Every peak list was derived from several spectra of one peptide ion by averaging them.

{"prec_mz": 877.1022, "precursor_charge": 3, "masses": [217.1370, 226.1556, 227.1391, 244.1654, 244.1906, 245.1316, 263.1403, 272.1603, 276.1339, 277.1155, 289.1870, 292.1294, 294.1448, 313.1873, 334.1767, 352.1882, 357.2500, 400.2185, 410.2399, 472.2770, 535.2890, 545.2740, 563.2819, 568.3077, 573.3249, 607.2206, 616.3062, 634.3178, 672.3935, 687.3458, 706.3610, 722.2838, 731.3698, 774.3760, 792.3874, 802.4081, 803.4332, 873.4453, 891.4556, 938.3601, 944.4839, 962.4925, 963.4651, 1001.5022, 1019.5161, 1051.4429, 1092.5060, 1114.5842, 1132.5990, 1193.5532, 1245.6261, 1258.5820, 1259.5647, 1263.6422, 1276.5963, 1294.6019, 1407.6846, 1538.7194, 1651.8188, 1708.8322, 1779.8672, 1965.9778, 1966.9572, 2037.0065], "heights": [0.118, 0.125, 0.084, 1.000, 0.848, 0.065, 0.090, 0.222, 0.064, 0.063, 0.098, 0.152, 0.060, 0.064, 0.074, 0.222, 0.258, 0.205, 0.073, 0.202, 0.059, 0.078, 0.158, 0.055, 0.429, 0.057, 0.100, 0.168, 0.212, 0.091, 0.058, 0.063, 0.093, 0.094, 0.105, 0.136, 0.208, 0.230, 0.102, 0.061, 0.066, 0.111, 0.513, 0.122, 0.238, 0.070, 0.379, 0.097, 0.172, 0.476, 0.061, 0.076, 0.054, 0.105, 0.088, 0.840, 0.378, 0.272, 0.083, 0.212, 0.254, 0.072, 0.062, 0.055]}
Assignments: 217.1370 internal LM-CO, 226.1556 y2-H2O, 227.1391 y2-NH3, 244.1654 y2, 245.1316 internal LM, 272.1603 b3, 292.1294 internal QY, 313.1873 internal ALQ, 357.2500 y3, 400.2185 b4, 472.2770 y4, 535.2890 a5, 545.2740 b5-H2O, 563.2819 b5, 573.3249 y5, 616.3062 b6-H2O, 634.3178 b6, 672.3935 y6, 687.3458 b7-H2O, 774.3760 b8-H2O, 792.3874 b8, 802.4081 y7-NH3, 873.4453 b9-H2O, 891.4556 b9, 944.4839 b10-H2O, 962.4925 b10, 1001.5022 b11-H2O, 1019.5161 b11, 1114.5842 b12-H2O, 1132.5990 b12, 1245.6261 b13-H2O, 1263.6422 b13
Best hit: SALQYAASVAGLMITTECM(+15.99)VTDLPK (low) / SALQYAASVAGLM(+15.99)ITTECMVTDLPK (low)
Protein match: Chaperonin GroEL (groEL, P0A6F5); Protein positions: 502-526

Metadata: Sample organism: Escherichia coli. Ion dissociation was performed by HCD.